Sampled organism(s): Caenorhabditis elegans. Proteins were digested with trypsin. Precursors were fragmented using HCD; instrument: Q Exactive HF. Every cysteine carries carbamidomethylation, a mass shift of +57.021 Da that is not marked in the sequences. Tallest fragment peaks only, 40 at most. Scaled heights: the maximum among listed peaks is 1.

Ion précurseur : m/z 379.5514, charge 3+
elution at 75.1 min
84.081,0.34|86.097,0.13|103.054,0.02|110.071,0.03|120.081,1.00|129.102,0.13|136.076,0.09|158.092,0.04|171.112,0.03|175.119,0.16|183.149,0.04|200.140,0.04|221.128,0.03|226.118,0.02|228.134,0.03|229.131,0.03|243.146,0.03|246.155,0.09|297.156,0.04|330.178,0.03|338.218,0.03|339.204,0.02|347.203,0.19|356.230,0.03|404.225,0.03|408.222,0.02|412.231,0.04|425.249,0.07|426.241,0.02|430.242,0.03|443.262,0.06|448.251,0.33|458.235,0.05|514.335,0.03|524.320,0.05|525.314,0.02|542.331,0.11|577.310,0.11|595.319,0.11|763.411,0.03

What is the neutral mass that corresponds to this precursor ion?
By the relation M = (m/z − 1.00728) × 3, M is 1135.632 Da.

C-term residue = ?
R (arginine).

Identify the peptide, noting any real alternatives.
KNLSVFTTAR - 99%

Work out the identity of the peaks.
84.081,imm(K-NH3)
86.097,imm(L/I)
120.081,imm(F)
158.092,y1-NH3
175.119,y1
200.140,int NL-CO
226.118,b2-NH3
228.134,int NL
229.131,y2-NH3
243.146,b2
246.155,y2
330.178,y3-NH3
338.218,b3-H2O
339.204,b3-NH3
347.203,y3
356.230,b3
425.249,b4-H2O
430.242,y4-H2O
443.262,b4
448.251,y4
514.335,a5
524.320,b5-H2O
542.331,b5
577.310,y5-H2O
595.319,y5
763.411,y7-H2O

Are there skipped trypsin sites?
1; cleavage was missed after K1.